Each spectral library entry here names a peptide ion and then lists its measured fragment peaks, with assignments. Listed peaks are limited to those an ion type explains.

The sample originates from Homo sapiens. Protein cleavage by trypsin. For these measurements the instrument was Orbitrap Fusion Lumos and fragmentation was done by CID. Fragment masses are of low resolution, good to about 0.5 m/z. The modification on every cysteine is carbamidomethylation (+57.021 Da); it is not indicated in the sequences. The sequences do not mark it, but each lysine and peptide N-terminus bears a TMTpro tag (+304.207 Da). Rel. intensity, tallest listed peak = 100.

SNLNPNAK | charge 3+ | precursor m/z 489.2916
367.25 / 100 y4++ or b4++
424.29 / 5 y5++
451.26 / 15 y1+
452.23 / 2 y1+ isotope
483.31 / 11 precursor-H2O+++
506.34 / 2 b2+
508.43 / 25 b7++
522.41 / 8 y2+
733.40 / 58 y4+ or b4+
Reliability: near certain

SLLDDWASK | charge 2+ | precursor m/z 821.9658
451.26 / 48 y1+
452.32 / 14 y1+ isotope
505.39 / 12 b2+
538.39 / 21 y2+
609.46 / 12 y3+
618.41 / 24 b3+
733.46 / 47 b4+
795.43 / 100 y4+
796.45 / 28 y4+ isotope
812.94 / 22 precursor-H2O++
848.44 / 70 b5+
849.46 / 12 b5+ isotope
910.48 / 37 y5+
911.48 / 18 y5+ isotope
1025.52 / 21 y6+
1105.60 / 28 b7+
1138.74 / 11 y7+
1192.64 / 18 b8+
Reliability: near certain